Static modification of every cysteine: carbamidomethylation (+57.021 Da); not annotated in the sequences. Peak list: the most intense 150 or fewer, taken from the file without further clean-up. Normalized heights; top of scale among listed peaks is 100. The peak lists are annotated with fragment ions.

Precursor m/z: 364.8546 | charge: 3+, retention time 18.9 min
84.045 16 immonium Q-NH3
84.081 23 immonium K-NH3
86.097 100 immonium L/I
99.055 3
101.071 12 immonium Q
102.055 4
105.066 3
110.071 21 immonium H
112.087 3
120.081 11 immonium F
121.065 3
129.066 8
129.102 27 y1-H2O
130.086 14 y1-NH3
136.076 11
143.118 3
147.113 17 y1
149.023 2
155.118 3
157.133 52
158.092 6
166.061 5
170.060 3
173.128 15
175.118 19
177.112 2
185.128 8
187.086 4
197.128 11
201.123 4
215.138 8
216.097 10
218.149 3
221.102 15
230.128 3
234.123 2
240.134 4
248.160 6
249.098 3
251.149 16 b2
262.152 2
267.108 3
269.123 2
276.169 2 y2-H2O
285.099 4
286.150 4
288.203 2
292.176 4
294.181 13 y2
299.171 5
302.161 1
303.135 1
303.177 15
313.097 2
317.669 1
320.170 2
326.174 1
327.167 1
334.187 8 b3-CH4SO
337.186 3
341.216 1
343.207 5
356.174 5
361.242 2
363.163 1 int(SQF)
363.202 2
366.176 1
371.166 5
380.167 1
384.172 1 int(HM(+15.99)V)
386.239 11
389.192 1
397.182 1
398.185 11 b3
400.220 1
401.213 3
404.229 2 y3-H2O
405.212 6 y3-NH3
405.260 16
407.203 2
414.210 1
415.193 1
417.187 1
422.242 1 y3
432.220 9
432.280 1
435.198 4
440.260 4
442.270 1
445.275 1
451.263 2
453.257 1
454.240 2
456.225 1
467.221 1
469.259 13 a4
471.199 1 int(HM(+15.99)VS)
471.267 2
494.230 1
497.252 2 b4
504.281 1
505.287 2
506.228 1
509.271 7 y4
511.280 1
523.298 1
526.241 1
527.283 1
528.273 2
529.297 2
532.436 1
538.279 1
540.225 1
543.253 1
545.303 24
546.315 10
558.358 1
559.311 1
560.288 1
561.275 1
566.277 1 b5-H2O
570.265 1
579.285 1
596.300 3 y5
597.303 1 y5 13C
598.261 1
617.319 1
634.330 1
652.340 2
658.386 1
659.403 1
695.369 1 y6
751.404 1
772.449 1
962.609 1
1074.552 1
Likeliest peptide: IHM(+15.99)VSSQFK
Confidence: 0.99
Modified residues: oxidation on M3; Formula: C48H77N13O14S; Calculated mass: 1091.5434 Da; Bonds covered: 7 of 8; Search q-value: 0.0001; From protein: Reticulon-like protein (A0A3Q0KD50); Observed mass: 1091.542 Da; Order not fixed by the main ion series: I1-H2

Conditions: The analysed material came from Schistosoma mansoni. The sample: material: male head; time: adult, 45 days after mouse infection; sex: male. The protein sample was treated with trypsin for digestion.